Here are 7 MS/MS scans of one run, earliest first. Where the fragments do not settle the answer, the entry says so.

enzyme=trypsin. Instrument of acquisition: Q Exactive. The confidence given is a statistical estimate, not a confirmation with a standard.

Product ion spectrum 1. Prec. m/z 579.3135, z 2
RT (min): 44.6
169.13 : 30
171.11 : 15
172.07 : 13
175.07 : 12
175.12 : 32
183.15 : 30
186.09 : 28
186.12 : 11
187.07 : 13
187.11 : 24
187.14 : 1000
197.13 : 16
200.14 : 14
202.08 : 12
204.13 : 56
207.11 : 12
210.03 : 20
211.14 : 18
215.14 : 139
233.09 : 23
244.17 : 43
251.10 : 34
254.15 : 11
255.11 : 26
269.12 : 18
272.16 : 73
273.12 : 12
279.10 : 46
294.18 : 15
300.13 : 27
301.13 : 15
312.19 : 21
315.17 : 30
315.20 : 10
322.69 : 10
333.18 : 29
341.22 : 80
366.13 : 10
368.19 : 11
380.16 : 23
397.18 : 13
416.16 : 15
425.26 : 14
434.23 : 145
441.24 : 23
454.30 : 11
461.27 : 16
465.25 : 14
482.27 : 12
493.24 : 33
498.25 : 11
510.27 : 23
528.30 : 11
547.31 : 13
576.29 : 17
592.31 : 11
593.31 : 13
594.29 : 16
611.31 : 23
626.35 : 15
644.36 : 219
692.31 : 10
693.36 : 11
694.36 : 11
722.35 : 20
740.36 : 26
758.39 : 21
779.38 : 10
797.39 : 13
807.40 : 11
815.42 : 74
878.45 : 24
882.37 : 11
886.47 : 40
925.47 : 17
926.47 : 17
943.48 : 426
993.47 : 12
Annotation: -
Top candidate: no peptide assigned

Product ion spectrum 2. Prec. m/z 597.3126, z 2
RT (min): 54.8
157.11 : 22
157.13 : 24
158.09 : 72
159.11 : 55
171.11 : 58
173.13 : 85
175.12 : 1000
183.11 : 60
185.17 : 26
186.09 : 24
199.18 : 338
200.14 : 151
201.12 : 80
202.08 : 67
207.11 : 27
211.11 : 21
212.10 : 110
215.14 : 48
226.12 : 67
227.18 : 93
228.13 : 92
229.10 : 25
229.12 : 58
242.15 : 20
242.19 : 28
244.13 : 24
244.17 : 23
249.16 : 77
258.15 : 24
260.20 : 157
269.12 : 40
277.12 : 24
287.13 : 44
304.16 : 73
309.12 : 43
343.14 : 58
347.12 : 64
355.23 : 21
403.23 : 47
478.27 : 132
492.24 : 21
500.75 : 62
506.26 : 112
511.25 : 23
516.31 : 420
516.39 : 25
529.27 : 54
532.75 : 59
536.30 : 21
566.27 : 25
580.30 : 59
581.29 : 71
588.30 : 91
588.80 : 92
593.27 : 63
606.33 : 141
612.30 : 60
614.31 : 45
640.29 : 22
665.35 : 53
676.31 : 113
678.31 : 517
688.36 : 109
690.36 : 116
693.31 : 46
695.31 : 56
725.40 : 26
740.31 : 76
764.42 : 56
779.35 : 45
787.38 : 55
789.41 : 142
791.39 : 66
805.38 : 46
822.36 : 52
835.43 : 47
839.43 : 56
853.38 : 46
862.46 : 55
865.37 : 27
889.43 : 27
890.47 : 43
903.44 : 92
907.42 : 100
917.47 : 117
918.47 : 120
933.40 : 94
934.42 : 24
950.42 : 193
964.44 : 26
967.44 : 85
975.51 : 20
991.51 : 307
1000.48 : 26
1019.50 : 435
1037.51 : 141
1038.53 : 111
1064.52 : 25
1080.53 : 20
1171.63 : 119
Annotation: y1 +R (175.12), y2 +E (304.16), y3 +V (403.23), y4 +I (516.31), y6 +GD (688.36), y8 +QE(+21.98) (967.44), y9 +I (1080.53), b2 +LI (227.18), b3 +Q (355.23), b4 +E(+21.98) (506.26), b6 +GD (678.31), b7 +I (791.39), b9 +VE (1019.50), y1-H2O (157.11), y1-NH3 (158.09), y2-NH3 (287.13), y5-NH3 (614.31), y7-NH3 (822.36), y8-NH3 (950.42), a2 (199.18), a4 (478.27), a9 (991.51), precursor-H2O(2+) (588.30), precursor-NH3(2+) (588.80), internal DI-CO (201.12), internal DI (229.12), internal IQ (242.15)
Top candidate: LIQEGDIVER and a sodium ion in place of a proton (+21.982 Da), position not fixed by the fragments [good, 90%]

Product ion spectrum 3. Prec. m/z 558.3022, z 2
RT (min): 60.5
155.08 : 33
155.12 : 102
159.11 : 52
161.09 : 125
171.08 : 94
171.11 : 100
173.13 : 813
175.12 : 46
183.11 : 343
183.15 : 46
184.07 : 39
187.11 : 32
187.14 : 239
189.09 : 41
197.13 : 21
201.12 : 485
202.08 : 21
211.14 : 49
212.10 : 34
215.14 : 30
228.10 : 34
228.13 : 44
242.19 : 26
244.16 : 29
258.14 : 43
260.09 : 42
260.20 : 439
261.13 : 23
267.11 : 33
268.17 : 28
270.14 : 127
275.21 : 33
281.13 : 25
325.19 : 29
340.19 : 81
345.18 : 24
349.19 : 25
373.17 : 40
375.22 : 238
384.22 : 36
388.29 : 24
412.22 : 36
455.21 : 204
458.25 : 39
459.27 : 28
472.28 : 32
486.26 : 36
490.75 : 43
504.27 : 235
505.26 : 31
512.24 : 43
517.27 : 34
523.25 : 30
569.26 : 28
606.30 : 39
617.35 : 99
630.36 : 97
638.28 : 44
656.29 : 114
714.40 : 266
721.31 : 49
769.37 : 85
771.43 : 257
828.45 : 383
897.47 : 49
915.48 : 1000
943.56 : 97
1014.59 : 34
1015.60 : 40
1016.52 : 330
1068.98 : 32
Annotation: -
Top candidate: unknown

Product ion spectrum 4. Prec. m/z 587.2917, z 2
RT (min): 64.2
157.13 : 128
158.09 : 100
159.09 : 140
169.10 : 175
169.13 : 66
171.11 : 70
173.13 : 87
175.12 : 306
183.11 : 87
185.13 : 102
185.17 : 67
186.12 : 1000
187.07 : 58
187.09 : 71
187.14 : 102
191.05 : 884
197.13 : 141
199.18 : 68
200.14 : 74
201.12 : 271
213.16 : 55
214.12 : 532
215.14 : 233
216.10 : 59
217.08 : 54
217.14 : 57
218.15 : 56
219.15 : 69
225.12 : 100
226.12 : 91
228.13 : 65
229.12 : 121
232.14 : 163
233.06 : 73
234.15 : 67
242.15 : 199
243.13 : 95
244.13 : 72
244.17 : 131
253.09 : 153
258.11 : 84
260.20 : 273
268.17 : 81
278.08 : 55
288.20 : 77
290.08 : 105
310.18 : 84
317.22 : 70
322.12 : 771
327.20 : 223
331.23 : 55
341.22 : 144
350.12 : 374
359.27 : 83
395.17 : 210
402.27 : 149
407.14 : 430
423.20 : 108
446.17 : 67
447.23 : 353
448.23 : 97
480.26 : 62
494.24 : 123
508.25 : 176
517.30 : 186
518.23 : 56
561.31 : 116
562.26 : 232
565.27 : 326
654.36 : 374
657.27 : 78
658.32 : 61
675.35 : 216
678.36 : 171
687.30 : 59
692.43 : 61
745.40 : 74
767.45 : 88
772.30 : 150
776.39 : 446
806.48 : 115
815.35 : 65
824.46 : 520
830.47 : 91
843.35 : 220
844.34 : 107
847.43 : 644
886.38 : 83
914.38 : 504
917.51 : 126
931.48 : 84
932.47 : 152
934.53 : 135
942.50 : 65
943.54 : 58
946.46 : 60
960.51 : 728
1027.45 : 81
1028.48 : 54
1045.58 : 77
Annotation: y2 +IK (260.20), y3 +A (331.23), y4 +A (402.27), y5 +D (517.30), y6 +H (654.36), y7 +L (767.45), y8 +G (824.46), b2 +MW(+31.99) (350.12), b3 +G (407.14), b6 +LHD (772.30), b7 +A (843.35), b8 +A (914.38), a2 (322.12), a7 (815.35), a8 (886.38), internal DAA (258.11), internal HDAA (395.17), internal GLHD (423.20), immonium W (159.09)
Top candidate: MW(+31.99)GLHDAAIK [fair, 65%]; M(+31.99)WGLHDAAIK [speculative, 25%]
Localization is not certain.

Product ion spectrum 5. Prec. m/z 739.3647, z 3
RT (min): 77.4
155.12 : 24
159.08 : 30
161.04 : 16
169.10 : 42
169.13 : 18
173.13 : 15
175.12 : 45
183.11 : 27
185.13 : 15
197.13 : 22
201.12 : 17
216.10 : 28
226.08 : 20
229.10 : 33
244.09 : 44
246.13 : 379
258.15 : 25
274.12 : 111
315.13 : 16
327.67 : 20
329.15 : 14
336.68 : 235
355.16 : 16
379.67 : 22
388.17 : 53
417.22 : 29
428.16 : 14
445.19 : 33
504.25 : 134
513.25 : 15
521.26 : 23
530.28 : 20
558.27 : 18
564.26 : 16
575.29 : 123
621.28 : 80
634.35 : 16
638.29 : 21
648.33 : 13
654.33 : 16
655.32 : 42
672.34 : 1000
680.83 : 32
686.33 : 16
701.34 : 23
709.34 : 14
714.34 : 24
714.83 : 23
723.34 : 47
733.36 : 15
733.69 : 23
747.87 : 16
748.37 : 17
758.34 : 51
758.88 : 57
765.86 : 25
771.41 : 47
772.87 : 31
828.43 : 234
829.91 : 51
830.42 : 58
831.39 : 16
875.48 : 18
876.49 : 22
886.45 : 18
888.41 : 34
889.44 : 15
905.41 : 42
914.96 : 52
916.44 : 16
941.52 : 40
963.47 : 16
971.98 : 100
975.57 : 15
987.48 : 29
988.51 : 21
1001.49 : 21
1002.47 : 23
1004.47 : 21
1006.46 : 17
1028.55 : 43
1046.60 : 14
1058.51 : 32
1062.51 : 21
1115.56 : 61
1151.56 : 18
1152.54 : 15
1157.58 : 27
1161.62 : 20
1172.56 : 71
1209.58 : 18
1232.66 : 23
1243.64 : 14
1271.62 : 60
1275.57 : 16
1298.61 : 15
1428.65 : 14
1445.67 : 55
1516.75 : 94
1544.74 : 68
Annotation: -
Top candidate: none found

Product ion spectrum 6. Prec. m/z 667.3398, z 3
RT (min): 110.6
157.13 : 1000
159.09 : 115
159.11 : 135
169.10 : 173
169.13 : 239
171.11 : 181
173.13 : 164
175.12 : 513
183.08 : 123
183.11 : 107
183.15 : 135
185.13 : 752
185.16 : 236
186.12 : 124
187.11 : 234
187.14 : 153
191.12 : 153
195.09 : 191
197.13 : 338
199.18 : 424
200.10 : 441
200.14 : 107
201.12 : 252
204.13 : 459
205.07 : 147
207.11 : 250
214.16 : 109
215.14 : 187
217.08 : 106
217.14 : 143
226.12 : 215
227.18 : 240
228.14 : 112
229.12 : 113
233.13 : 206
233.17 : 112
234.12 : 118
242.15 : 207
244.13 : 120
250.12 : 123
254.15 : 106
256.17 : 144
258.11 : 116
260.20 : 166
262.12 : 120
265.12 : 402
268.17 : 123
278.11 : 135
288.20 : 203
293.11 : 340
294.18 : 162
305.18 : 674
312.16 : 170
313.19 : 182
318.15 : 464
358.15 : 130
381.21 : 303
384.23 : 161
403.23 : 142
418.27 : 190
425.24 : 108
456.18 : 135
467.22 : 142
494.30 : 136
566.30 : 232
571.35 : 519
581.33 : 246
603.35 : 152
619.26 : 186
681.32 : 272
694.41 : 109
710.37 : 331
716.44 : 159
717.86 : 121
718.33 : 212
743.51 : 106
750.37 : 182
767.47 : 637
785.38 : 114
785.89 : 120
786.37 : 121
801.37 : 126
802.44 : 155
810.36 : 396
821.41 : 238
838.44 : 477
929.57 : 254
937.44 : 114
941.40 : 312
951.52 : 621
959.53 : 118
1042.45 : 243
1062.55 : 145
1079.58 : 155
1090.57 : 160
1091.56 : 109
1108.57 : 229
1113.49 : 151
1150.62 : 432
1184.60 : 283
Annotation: y2 +GK (204.13), y3 +T (305.18), y4 +L (418.27), y6 +YL (694.41), y8 +QH (959.53), y9 +M (1090.57), y14(2+) (785.38), b2 +LA (185.13), y2-H2O (186.12), y2-NH3 (187.11), y4-NH3(2+) (201.12), a2 (157.13)
Top candidate: LAMIAFGGM(+15.99)MQHYLLTGK isolated at M+2 [fair, 75%]; LAMIAFGGMM(+15.99)QHYLLTGK isolated at M+2 [speculative, 5%]; something else [speculative, 20%]
Localization is not certain.

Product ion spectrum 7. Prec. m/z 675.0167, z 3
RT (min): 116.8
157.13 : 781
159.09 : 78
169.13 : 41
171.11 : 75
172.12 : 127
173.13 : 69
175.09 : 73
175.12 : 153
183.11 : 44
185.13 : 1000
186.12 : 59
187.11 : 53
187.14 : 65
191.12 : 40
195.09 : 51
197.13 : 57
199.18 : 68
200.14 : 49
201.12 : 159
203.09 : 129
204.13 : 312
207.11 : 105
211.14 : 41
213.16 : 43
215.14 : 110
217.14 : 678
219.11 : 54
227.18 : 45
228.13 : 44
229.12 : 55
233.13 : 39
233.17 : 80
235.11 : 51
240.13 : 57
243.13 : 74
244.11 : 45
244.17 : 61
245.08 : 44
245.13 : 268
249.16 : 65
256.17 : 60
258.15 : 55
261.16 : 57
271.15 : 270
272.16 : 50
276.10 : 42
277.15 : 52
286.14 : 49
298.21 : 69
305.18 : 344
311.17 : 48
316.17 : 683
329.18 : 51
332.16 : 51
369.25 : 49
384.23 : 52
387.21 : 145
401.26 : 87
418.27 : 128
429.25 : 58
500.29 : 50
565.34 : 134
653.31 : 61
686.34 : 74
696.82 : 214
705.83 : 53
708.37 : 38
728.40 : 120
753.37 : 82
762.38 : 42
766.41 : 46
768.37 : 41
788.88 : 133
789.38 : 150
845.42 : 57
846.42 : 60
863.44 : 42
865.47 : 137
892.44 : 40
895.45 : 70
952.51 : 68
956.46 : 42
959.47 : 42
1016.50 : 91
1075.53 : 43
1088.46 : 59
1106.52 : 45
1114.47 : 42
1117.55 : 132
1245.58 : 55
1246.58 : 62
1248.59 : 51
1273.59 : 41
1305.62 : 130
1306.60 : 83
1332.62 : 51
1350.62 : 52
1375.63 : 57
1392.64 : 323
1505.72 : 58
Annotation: y2 +GK (204.13), y3 +T (305.18), y4 +L (418.27), y5 +F (565.34), y6 +Y (728.40), y12(2+) (705.83), y13(2+) +I (762.38), b2 +LA (185.13), b3 +M (316.17), b4 +I (429.25), b5 +A (500.29), y2-H2O (186.12), y2-NH3 (187.11), y4-NH3(2+) (201.12), y10-H2O (1248.59), y11-H2O (1305.62), y11-NH3 (1306.60), y11-H2O(2+) (653.31), y12-H2O (1392.64), y12-H2O(2+) (696.82), y13-H2O (1505.72), y13-H2O(2+) (753.37), y14-H2O(2+) (788.88), y14-NH3(2+) (789.38), y15-H2O(2+) (845.42), a2 (157.13), a4 (401.26), internal AM-CO (175.09), internal LT-CO (187.14), internal LT-H2O (197.13), internal AM (203.09), internal LT (215.14), internal MI-CO (217.14), internal FL-CO (233.17), internal ISG-H2O (240.13), internal MI (245.13), internal ISG (258.15), internal FL (261.16), internal IAI (298.21), internal AISG (329.18), internal AMIA (387.21)
Top candidate: LAMIAISGM(+31.99)THHYFLTGK [fair, 75%]; something else [speculative, 25%]